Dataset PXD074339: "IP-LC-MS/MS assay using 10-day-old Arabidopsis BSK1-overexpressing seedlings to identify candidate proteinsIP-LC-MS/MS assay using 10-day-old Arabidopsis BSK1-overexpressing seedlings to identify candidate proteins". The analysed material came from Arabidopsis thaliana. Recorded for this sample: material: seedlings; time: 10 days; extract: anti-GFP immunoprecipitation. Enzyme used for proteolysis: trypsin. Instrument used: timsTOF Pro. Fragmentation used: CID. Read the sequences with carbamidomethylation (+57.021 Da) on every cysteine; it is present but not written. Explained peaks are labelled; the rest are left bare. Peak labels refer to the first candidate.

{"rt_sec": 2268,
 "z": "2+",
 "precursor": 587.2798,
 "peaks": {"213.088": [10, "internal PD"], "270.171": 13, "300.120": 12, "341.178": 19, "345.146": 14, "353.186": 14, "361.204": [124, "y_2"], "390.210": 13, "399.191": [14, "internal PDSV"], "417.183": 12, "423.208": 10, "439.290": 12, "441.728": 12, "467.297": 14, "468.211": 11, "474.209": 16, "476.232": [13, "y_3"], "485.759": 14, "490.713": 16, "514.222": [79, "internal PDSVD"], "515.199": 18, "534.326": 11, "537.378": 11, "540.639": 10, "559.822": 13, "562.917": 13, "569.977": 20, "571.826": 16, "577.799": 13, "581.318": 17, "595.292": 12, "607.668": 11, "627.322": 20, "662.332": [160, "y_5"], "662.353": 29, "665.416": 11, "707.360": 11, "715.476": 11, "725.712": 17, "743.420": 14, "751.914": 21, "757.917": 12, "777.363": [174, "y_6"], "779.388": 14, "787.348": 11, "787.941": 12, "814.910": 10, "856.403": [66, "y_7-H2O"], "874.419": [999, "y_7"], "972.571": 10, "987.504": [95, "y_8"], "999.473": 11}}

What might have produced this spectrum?
DALPDSVDWR (99%)

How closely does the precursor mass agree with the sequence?
Calculated m/z: 587.2804; error: -1.0 ppm.

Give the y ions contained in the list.
y2, y3, y5, y6, y7 and y8.

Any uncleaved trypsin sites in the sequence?
None present.